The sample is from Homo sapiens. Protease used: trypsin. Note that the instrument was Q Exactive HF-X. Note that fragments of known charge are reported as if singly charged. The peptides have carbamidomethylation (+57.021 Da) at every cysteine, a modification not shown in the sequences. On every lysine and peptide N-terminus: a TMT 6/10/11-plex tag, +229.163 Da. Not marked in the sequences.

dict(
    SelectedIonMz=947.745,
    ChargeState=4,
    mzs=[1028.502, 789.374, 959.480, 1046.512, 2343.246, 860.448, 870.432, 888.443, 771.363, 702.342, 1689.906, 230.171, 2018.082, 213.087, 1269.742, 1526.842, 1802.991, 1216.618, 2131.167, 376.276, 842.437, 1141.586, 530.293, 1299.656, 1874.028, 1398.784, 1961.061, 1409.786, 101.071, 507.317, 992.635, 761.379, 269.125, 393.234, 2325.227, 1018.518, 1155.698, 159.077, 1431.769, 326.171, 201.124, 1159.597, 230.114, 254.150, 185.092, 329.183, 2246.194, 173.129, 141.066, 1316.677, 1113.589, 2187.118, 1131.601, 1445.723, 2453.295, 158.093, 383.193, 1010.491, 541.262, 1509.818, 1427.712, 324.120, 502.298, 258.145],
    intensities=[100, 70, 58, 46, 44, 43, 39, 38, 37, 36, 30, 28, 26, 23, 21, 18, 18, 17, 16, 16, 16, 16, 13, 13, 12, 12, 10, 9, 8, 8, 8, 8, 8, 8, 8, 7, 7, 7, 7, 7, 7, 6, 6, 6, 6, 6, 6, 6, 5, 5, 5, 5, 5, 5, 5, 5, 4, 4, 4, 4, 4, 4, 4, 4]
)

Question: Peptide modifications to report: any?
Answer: Nope.

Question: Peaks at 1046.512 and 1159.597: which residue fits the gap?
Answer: Observed difference: 113.085. Matching residue: leucine or isoleucine (L/I). Residue mass: 113.084.

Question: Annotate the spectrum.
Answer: 376.276 y1, 507.317 y2, 992.635 y4, 1155.698 y5, 1269.742 y6, 1398.784 y7, 1526.842 y8, 1689.906 y9, 1802.991 y10, 1874.028 y11, 1961.061 y12, 2018.082 y13, 2131.167 y14, 2246.194 y15, 2343.246 y16, 393.234 b1, 530.293 b2, 702.342 b4, 789.374 b5, 888.443 b6, 959.480 b7, 1046.512 b8, 1159.597 b9, 1216.618 b10, 1445.723 b12, 1509.818 y8-NH3, 2325.227 y16-H2O, 2453.295 y17-H2O, 771.363 b5-H2O, 870.432 b6-H2O, 1028.502 b8-H2O, 1141.586 b9-H2O, 1299.656 b11-H2O, 1427.712 b12-H2O, 502.298 a2, 761.379 a5, 860.448 a6, 1018.518 a8, 1131.601 a9, 141.066 AS-H2O internal, 159.077 AS internal, 173.129 SL-CO internal, 185.092 PD-CO internal, 201.124 SL internal, 213.087 PD internal, 230.114 TQ internal, 258.145 SVA internal, 326.171 PDL internal, 329.183 ASLG internal, 383.193 PDLG internal, 541.262 PDLGSA internal, 101.071 imm. Q, 230.171 whole tag

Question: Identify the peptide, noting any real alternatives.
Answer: YHGDSVASLGTQPDLGSALYQENYKQMK
Conf.: 99%